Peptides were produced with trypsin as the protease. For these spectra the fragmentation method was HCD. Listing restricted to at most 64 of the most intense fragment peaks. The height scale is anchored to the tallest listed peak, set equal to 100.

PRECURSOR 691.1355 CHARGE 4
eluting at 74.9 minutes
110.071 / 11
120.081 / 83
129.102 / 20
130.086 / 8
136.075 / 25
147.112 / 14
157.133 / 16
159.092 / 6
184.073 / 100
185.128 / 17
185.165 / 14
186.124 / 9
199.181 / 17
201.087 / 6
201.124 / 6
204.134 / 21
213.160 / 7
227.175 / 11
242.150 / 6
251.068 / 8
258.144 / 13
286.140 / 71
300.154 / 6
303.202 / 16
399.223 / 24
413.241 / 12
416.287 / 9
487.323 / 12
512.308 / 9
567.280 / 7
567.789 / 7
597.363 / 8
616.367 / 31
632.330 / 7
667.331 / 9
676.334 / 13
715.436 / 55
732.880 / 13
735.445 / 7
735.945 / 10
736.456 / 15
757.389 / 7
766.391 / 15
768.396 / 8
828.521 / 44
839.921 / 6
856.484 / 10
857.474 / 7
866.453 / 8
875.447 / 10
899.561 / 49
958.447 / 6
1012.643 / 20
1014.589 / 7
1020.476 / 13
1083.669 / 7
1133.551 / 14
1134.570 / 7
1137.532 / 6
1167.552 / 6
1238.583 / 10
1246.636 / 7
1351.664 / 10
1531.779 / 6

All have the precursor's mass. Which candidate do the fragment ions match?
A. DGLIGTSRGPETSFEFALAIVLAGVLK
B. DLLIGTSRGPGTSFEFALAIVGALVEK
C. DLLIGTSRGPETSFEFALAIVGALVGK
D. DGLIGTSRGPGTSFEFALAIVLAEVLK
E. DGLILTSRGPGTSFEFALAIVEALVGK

Option E, DGLILTSRGPGTSFEFALAIVEALVGK.

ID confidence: firm, 99%
Peaks accounted for: {"imm. F": 120.081, "y1-H2O": 129.102, "y1-NH3": 130.086, "y1": 147.112, "AL-CO internal": 157.133, "AL internal": 185.128, "IV-CO internal": 185.165, "y2-H2O": 186.124, "LI-CO internal": 199.181, "EA internal": 201.087, "y2": 204.134, "IV internal": 213.160, "LI internal": 227.175, "a3": 258.144, "b3": 286.140, "VEA internal": 300.154, "y3": 303.202, "b4": 399.223, "AIVE internal": 413.241, "y4": 416.287, "y5": 487.323, "b5": 512.308, "y6": 616.367, "y7": 715.436, "b15-H2O^2": 757.389, "b15^2": 766.391, "y8": 828.521, "b16^2": 839.921, "b8": 856.484, "b17^2": 875.447, "y9": 899.561, "y10": 1012.643, "y11": 1083.669, "b15": 1531.779}